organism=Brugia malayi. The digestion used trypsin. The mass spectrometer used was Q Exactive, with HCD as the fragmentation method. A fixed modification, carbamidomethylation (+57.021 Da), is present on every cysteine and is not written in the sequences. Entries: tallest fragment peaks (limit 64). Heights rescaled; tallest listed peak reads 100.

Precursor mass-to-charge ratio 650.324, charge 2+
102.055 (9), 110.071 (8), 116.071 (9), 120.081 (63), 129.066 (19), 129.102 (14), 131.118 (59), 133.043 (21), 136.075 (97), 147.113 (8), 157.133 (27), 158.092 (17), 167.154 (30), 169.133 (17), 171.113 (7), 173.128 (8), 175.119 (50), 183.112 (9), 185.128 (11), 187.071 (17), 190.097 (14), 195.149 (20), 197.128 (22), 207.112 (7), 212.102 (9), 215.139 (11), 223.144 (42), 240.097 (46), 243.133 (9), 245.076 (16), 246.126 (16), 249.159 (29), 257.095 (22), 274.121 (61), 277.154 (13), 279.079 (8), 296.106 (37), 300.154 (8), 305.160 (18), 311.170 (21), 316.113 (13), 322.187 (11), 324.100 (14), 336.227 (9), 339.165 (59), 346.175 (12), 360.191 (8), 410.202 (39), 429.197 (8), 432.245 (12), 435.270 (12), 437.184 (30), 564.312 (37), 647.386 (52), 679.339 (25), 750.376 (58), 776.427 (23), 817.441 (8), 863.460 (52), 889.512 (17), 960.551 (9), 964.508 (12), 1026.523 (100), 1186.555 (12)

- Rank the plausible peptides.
  1. ICYLADEIFR 99%

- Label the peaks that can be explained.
  1026.52 (y8) | 136.08 (imm Y) | 120.08 (imm F) | 274.12 (b2) | 750.38 (y6) | 863.46 (y7) | 175.12 (y1) | 296.11 (int CY-CO) | 564.31 (y4) | 437.18 (b3) | 249.16 (int YL-CO) | 157.13 (int LA-CO) | 679.34 (y5) | 133.04 (imm C(cam)) | 305.16 (y2-NH3) | 187.07 (int AD) | 158.09 (y1-NH3) | 245.08 (int DE) | 246.13 (a2) | 324.10 (int CY) | 316.11 (int ADE) | 277.15 (int YL) | 435.27 (y3) | 1186.56 (y9) | 322.19 (y2) | 185.13 (int LA) | 215.14 (int EI-CO) | 243.13 (int EI) | 102.06 (imm E) | 429.20 (int LADE) | 300.15 (int LAD)

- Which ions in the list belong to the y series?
  y1, y2, y3, y4, y5, y6, y7, y8 and y9.

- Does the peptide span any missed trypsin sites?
  None.

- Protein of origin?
  Sulfide:quinone oxidoreductase, mitochondrial (Bm3157, A0A4E9F9M1), residues 177 to 186 (shared; other genes: 1).